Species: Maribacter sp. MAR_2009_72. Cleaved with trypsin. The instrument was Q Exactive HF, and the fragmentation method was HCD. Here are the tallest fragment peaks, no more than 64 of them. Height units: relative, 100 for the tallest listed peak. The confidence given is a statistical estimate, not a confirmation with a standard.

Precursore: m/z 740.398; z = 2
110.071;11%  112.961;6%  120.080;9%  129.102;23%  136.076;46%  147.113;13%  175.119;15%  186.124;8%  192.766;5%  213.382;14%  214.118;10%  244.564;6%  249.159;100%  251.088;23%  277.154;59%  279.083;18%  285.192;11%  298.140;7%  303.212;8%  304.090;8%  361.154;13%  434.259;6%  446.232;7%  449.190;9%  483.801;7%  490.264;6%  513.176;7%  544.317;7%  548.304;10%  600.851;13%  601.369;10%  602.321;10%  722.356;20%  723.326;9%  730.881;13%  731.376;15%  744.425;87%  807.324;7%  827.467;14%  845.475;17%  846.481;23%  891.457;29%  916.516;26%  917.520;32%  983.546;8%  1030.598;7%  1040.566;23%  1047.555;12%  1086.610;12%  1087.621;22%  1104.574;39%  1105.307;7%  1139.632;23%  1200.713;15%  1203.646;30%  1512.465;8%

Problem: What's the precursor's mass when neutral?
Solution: Neutral mass: 1478.781 Da; formula: (m/z − 1.00728) × 2.

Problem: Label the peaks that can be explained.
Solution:
mz,ion
147.11,y1
434.26,y4
548.30,y5
744.43,y7
891.46,y8
446.23,y8++
1047.56,y10
1104.57,y11
1203.65,y12
602.32,y12++
277.15,b2
490.26,b5
129.10,y1-H2O
983.55,y10-CH4SO
1040.57,y11-CH4SO
1139.63,y12-CH4SO
249.16,a2
186.12,VN-CO internal
214.12,VN internal
361.15,GGVM(ox) internal
136.08,imm. Y

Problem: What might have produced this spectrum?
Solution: YIVGGVM(ox)PVNTSVK
How sure: confident, 99%

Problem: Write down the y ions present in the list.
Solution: y1, y4, y5, y7, y8, y10, y11 and y12.

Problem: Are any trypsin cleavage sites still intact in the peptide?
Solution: None.

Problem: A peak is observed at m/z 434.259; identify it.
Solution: Peak m/z 434.259 -> y4: the last 4 residues (TSVK), charge 1+.

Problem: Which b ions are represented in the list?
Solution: b2 and b5.